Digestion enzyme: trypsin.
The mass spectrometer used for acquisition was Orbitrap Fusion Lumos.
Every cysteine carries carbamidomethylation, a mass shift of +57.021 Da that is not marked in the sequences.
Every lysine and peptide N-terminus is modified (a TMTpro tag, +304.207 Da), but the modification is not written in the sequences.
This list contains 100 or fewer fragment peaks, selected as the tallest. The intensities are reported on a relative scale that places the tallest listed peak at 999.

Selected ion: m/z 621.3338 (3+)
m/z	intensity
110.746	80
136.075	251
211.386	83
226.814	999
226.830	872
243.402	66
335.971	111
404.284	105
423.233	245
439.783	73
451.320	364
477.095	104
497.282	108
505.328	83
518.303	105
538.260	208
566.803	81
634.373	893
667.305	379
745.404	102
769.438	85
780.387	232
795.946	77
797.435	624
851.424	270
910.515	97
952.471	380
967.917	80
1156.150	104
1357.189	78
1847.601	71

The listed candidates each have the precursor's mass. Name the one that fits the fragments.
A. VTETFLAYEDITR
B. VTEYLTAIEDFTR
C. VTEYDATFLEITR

Candidate B: VTEYLTAIEDFTR. Ion matches (b and y): 3 for A, 11 for B and 5 for C.

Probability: 99%
Fragment assignments: Imm-Y = 136.075 | b1 = 404.284 | y3 = 423.233 | b2 = 505.328 | y4 = 538.260 | b3 = 634.373 | y5 = 667.305 | a4 = 769.438 | y6 = 780.387 | b4 = 797.435 | y7 = 851.424 | b5 = 910.515 | y8 = 952.471